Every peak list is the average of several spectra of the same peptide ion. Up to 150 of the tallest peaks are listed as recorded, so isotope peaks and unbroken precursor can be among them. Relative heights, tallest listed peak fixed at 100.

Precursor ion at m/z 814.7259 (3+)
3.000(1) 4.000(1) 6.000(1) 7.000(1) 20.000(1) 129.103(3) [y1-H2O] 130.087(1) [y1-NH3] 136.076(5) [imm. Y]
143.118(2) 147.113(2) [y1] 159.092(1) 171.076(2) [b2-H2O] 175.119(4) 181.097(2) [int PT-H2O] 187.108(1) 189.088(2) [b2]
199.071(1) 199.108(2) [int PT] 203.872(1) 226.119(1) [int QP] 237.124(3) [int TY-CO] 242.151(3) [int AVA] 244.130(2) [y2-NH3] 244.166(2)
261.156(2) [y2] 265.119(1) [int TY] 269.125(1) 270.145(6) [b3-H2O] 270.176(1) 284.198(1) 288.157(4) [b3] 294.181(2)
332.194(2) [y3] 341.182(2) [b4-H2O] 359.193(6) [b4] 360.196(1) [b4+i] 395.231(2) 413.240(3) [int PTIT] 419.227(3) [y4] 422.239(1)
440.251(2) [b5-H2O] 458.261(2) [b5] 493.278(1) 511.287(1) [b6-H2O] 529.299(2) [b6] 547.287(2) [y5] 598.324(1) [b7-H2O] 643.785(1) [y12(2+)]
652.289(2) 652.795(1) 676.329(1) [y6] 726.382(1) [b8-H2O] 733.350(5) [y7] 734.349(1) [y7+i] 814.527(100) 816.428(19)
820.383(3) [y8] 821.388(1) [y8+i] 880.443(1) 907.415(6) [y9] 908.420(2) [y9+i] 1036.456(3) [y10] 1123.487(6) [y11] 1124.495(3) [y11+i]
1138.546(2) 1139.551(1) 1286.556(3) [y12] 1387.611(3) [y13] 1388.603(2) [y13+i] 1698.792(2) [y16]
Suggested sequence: STVAVASQPTITYSESSGEQSANK
How sure: 99%
Mods: none | Elemental formula: C101H164N28O42 | Calculated monoisotopic mass: 2441.1558 Da | Matched intensity: 42% | Cleavages seen: 19 of 23 | Source protein: Murein hydrolase activator NlpD (nlpD, P0ADA3) | Species: Escherichia coli

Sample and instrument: Sample: Escherichia coli. Fragmentation | HCD.